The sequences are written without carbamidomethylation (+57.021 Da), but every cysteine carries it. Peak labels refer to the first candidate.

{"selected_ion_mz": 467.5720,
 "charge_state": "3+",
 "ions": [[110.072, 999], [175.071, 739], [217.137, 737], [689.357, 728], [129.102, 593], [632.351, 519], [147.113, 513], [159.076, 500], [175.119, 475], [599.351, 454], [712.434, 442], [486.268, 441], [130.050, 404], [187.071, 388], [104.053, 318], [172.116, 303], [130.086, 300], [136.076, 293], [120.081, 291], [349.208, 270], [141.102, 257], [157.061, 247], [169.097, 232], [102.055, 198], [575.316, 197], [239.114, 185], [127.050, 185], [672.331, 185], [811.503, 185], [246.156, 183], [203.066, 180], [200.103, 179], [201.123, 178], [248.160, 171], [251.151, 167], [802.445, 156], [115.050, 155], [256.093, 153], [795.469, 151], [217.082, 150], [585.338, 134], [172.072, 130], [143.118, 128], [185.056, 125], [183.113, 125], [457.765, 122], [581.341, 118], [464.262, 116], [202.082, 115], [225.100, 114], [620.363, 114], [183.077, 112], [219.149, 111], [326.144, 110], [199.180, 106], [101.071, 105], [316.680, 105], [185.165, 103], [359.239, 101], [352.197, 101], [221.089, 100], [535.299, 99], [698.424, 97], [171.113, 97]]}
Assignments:
* 147.113 = y1 +K
* 248.160 = y2 +T
* 349.208 = y3 +T
* 486.268 = y4 +H
* 599.351 = y5 +L
* 712.434 = y6 +I
* 811.503 = y7 +V
* 203.066 = b2 +DS
* 129.102 = y1-H2O
* 130.086 = y1-NH3
* 581.341 = y5-H2O
* 185.056 = b2-H2O
* 175.071 = a2
* 352.197 = int(LHT)
* 102.055 = Imm-E
* 110.072 = Imm-H
Peptide call: DSNGSEVILHTTK (99%)
Mods: none | Chemical formula: C58H97N17O23 | Precursor error: -0.1 ppm | Share of listed intensity explained: 36% | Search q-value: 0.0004 | Protein match: Eukaryotic release factor 1 (NCU00410, Q1K5S6) | Location: 335-347 | Organism: Neurospora crassa | Precursor neutral mass: 1399.694 Da | Order not fixed by the main ion series: D1-S2, N3-E6

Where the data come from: Organism of origin: Neurospora crassa. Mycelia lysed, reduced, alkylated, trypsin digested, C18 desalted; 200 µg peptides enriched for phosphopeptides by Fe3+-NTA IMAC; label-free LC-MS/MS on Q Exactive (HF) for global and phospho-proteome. Conditions of this sample: strain: FGSC 2489; genotype: wild type; medium: Vogel's salts, pre-grown on 2% sucrose; treatment: glucomannodextrins; dose: 2 mM; time: 2 minute. enzyme=trypsin.